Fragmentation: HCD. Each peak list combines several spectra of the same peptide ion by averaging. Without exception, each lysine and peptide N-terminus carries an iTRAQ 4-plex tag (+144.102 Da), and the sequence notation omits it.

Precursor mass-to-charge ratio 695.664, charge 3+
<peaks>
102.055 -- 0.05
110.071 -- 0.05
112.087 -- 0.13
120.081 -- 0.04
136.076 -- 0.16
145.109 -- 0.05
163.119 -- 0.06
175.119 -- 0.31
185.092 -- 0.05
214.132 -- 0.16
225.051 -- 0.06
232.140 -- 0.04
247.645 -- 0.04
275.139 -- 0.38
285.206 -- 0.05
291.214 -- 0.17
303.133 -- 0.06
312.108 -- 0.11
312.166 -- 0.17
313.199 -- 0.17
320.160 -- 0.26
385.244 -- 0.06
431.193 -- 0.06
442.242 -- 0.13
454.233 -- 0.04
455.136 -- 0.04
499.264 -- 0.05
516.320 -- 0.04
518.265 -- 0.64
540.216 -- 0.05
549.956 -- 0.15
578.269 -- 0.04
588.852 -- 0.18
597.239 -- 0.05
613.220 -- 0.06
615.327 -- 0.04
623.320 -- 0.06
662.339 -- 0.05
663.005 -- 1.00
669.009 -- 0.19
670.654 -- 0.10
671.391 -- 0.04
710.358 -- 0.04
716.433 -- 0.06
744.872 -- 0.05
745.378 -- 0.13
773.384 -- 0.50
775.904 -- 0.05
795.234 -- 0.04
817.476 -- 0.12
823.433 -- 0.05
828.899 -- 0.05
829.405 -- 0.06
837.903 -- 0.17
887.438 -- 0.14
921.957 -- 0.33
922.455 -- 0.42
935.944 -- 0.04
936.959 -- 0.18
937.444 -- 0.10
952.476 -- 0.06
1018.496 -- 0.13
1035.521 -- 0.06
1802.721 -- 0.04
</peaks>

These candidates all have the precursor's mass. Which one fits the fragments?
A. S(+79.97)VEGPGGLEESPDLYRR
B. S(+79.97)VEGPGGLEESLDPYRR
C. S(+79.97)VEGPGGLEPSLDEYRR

Select C (S(+79.97)VEGPGGLEPSLDEYRR). b and y ion matches: 11 for A, 11 for B and 13 for C.

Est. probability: 99%
Peak assignments:
ion	m/z
immonium E	102.055
immonium R-NH3	112.087
immonium Y	136.076
tag ion	145.109
y1	175.119
int PS	185.092
y3²⁺	247.645
b1	312.108
y4²⁺	312.166
b2-H3PO4	313.199
b3-H3PO4	442.242
int PGGLE	454.233
b4-H3PO4	499.264
y8²⁺	518.265
b3	540.216
b4	597.239
y4	623.320
precursor-H3PO4³⁺	663.005
b7-H3PO4	710.358
y13²⁺	744.872
y14²⁺	773.384
b8-H3PO4	823.433
y15-H2O²⁺	828.899
y15-H2O²⁺ 13C	829.405
y15²⁺	837.903
y16²⁺	887.438
b9-H3PO4	952.476
y8-NH3	1018.496
y8	1035.521